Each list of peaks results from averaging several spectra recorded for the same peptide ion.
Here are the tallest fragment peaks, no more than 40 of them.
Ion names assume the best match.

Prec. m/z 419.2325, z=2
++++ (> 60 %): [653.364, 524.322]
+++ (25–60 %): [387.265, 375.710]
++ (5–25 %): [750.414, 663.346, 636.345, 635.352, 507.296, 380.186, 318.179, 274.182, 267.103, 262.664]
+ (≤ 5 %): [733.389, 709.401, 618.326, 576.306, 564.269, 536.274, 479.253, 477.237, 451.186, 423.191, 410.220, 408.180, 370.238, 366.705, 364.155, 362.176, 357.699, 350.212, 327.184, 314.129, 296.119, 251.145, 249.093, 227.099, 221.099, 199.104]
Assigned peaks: 274.182 y(2) | 387.265 y(3) | 524.322 y(4) | 262.664 y(4)(2+) | 653.364 y(5) | 327.184 y(5)(2+) | 750.414 y(6) | 375.710 y(6)(2+) | 314.129 b(3) | 451.186 b(4) | 564.269 b(5) | 370.238 y(3)-NH3 | 507.296 y(4)-NH3 | 635.352 y(5)-H2O | 318.179 y(5)-H2O(2+) | 733.389 y(6)-NH3 | 366.705 y(6)-H2O(2+) | 296.119 b(3)-H2O | 423.191 a(4) | 536.274 a(5) | 410.220 prec-H2O(2+) | 199.104 internal-PE-CO | 227.099 internal-PE | 249.093 internal-EH-H2O | 251.145 internal-HL | 267.103 internal-EH | 350.212 internal-HLV | 362.176 internal-EHL-H2O | 364.155 internal-PEH | 380.186 internal-EHL | 477.237 internal-PEHL | 479.253 internal-EHLV | 576.306 internal-PEHLV | 636.345 y(5)-H2O iso1
Top hit: SPEHLVR, 99%
Modified residues: none
Formula: C36H60N12O11
Calculated monoisotopic mass: 836.4505 Da
Intensity explained: 95%
Source protein: Glutathione S-transferase 1 (GST1, P12653)
Position in protein: 43-49
Residues whose order the peaks leave open: V6-R7

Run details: This one is from Zea mays. Peptide fragmentation: CID.